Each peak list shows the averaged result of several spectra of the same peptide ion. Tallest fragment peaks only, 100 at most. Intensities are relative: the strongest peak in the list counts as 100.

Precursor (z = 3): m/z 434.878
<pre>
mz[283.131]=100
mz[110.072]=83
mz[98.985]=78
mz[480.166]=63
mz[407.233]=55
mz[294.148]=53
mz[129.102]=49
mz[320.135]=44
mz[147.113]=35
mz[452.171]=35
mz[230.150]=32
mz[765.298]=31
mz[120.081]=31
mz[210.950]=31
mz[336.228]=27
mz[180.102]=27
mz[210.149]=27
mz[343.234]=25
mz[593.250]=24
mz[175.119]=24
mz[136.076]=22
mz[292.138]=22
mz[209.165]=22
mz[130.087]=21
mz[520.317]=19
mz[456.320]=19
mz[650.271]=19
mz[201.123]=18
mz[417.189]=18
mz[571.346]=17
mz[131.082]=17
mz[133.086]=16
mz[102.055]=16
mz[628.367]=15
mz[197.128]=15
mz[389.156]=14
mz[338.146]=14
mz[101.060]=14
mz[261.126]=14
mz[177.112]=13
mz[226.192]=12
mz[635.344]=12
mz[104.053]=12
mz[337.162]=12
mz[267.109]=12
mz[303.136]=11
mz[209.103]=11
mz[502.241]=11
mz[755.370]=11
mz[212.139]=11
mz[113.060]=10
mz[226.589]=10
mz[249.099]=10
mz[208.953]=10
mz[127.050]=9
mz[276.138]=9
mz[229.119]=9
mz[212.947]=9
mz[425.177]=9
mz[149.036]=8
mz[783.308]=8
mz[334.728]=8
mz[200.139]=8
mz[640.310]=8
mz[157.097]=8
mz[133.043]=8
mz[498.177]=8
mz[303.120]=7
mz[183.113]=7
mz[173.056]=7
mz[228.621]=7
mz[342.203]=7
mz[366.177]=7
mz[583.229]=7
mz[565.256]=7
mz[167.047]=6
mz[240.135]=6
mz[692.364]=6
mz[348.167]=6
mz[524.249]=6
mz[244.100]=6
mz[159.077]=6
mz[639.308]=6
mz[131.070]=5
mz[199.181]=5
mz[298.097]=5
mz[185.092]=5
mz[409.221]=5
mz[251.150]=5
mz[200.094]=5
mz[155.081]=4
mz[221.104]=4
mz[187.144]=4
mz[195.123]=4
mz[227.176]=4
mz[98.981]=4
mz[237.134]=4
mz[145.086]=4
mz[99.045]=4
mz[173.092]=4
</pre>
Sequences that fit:
#1 EAHC[Carbamidomethyl]LGDLLM[Oxidation]K, probability 0.98
PTMs: carbamidomethylation on C4 and oxidation on M10; Calculated mass: 1301.6108 Da; Protein's organism: Escherichia coli
Assignments: a1 102.055, imm. M 104.053, imm. H 110.072, y1-H2O 129.102, y1-NH3 130.087, imm. C(cam) 133.043, y1 147.113, a2 173.092, y2-CH4SO 230.150, y2-H2O 276.138, y2 294.148, b3-H2O 320.135, b3 338.146, int(DLL) 342.203, y3-CH4SO 343.234, y3 407.233, y4-CH4SO 456.320, b4-H2O 480.166, b4 498.177, y4 520.317, y5-CH4SO 571.346, b5-H2O 593.250, y6-CH4SO 628.367, y5 635.344, b6-H2O 650.271, y6 692.364, b7-H2O 765.298, b7 783.308

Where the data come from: Organism(s): Escherichia coli. The peptide ions were fragmented by HCD.